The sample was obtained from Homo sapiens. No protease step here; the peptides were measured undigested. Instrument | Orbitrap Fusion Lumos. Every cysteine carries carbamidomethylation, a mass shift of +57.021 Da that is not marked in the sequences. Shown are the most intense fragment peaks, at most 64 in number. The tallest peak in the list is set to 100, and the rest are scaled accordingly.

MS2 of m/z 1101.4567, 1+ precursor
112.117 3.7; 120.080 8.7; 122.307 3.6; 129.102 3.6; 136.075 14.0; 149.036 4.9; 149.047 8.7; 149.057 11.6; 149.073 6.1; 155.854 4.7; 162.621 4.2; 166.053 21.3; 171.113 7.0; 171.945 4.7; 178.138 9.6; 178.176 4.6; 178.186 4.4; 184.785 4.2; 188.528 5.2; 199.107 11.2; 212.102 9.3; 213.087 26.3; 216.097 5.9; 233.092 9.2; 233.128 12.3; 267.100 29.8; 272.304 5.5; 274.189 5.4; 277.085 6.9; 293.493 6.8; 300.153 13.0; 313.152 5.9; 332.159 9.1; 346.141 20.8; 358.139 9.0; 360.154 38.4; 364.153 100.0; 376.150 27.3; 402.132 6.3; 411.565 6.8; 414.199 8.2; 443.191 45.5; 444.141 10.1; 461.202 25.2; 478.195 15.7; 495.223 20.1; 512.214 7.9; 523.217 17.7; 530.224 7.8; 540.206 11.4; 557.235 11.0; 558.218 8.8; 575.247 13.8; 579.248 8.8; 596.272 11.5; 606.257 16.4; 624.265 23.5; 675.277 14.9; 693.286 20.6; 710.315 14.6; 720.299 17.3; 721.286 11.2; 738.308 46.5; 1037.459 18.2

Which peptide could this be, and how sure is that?
YPDFTNPTM[+15.9949] [near certain, 99%]

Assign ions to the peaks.
120.080: Imm-F, 136.075: Imm-Y, 166.053: y1, 171.113: int PT-CO, 199.107: int PT, 212.102: int NP, 213.087: int PD, 216.097: int TN, 233.128: a2, 267.100: y2, 300.153: y3-CH4SO, 313.152: int TNP, 346.141: y3-H2O, 360.154: int PDF, 364.153: y3, 376.150: b3, 414.199: y4-CH4SO, 461.202: int PDFT, 478.195: y4, 495.223: a4, 523.217: b4, 575.247: int PDFTN, 579.248: y5, 596.272: a5, 606.257: b5-H2O, 624.265: b5, 710.315: a6, 720.299: b6-H2O, 721.286: b6-NH3, 738.308: b6, 1037.459: precursor-CH4SO

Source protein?
Neutral alpha-glucosidase AB (GANAB, Q14697), residues 509 to 517.

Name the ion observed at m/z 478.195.
The identity of the m/z 478.195 peak is y4: the last 4 residues (NPTM), charge 1+.

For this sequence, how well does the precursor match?
Against the calculated m/z of 1101.4557, the error is +0.9 ppm.

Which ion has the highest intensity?
m/z 364.153: y3, the last 3 residues (PTM), charge 1+.